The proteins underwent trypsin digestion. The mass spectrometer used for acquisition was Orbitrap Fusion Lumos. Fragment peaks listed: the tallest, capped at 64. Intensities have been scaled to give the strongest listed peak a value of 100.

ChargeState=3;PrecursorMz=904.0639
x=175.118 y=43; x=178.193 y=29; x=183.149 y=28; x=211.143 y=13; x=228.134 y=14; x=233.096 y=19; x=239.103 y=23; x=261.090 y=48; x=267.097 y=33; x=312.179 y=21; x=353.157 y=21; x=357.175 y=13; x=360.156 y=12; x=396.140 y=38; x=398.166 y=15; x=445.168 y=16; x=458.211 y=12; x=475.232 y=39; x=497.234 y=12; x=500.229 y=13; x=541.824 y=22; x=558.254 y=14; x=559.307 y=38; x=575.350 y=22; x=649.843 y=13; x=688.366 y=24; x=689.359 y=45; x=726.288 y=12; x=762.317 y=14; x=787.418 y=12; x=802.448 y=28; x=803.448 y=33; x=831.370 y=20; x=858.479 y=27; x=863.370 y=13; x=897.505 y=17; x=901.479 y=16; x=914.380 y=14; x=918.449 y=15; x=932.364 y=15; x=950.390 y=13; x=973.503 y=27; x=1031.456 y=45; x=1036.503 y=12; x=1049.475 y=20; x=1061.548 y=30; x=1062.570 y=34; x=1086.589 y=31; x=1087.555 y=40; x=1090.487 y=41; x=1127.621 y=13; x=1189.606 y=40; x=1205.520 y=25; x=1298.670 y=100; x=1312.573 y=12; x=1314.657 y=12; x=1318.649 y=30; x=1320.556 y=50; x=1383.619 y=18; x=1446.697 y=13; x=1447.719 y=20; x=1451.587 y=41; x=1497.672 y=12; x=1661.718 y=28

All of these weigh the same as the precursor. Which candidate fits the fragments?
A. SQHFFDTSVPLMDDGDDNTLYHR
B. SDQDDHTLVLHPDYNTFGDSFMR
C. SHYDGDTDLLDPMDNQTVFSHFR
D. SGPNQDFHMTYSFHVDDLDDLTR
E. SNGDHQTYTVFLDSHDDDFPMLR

Answer: A
Series b and y, matched ions: 17 for A, 1 for B, 1 for C, 1 for D and 1 for E.

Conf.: very high, 99%
Ions assigned:
- y1+, 175.118
- y2+, 312.179
- b3+, 353.157
- y3-NH3+, 458.211
- y3+, 475.232
- b4+, 500.229
- y12++, 726.288
- b6+, 762.317
- y14++, 831.370
- b7+, 863.370
- y7+, 918.449
- b8+, 950.390
- b9-H2O+, 1031.456
- b9+, 1049.475
- y9+, 1090.487
- y10+, 1205.520
- y11+, 1320.556
- y12+, 1451.587
- y14+, 1661.718
Looks chimeric with: MEVQEQEEDISSLIR [z=2] - b2+ 261.090, b3+ 360.156, y5+ 575.350, y9+ 1061.548, y10+ 1189.606, y11+ 1318.649